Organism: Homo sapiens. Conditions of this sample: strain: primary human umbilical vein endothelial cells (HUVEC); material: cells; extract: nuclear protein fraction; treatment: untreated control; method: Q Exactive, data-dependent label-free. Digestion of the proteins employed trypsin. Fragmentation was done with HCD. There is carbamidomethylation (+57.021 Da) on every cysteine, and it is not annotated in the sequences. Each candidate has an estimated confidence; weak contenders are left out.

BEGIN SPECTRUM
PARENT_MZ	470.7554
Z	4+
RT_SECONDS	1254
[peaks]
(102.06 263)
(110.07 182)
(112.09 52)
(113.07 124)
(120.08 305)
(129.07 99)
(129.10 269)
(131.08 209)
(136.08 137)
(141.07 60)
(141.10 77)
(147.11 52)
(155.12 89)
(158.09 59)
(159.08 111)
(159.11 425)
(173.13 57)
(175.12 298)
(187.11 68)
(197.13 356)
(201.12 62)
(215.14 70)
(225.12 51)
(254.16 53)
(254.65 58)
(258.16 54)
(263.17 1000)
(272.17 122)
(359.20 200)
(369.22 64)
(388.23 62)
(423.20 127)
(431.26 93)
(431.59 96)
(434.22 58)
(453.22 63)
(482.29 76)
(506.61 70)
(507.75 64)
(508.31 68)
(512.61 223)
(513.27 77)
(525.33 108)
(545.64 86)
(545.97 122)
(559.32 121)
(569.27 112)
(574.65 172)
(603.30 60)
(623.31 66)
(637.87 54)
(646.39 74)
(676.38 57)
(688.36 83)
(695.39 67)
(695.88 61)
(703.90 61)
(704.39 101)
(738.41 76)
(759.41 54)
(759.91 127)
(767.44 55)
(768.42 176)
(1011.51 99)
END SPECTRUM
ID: ASSVEDTARPLVEPRPR [very strong]
Modified residues: none; Bonds covered: 10 of 16; Protein match: Uncharacterized protein KIAA1671 (KIAA1671, Q9BY89); Protein positions: 221-237; Protein's organism: Homo sapiens; Order not fixed by the main ion series: A1-S2, T7-R9, L11-E13, P14-R15
Fragment ions:
mz,ion
102.06,imm E
112.09,imm R-NH3
131.08,a2
141.07,b2-H2O
158.09,y1-NH3
159.08,b2
159.11,int(SV-CO)
175.12,y1
187.11,int(SV)
254.16,y2-H2O
254.65,y4-NH3^2
263.17,y4^2
272.17,y2
431.26,y11^3
431.59,y11^3 M+1
482.29,y8^2
507.75,b10^2
512.61,y13^3
525.33,y4
545.64,y14^3
545.97,y14^3 M+1
574.65,y15^3
637.87,y11-NH3^2
646.39,y11^2
695.39,y12-NH3^2
703.90,y12^2
704.39,y12^2 M+1
759.41,y13-H2O^2
759.91,y13-NH3^2
768.42,y13^2